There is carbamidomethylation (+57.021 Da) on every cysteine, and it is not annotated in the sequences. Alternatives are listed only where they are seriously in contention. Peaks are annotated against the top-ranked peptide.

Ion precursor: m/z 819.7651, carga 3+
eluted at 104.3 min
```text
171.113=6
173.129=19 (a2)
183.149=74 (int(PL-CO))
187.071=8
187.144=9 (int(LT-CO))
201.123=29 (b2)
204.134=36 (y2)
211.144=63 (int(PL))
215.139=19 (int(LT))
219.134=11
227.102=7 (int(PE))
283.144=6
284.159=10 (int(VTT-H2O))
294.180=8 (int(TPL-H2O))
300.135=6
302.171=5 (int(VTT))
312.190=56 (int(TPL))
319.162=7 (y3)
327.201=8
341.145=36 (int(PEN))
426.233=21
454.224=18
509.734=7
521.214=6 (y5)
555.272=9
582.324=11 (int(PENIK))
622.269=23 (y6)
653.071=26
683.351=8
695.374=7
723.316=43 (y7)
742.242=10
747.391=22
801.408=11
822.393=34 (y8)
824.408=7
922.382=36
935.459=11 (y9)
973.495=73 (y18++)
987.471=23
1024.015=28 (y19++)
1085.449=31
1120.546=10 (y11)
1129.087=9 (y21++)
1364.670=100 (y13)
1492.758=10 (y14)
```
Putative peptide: VTPLTPENIKPFGQIVTTSDDGK (confidence 0.99)
Chemical formula: C109H177N27O37
Share of listed intensity explained: 72%
Residues whose order the peaks leave open: V1-T2, P3-L4, P6-I9, P11-F12, G13-Q14, S19-D20, G22-K23

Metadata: The sample was taken from Chlamydomonas reinhardtii. Protein digestion was performed with trypsin. Instrument used: Orbitrap Fusion.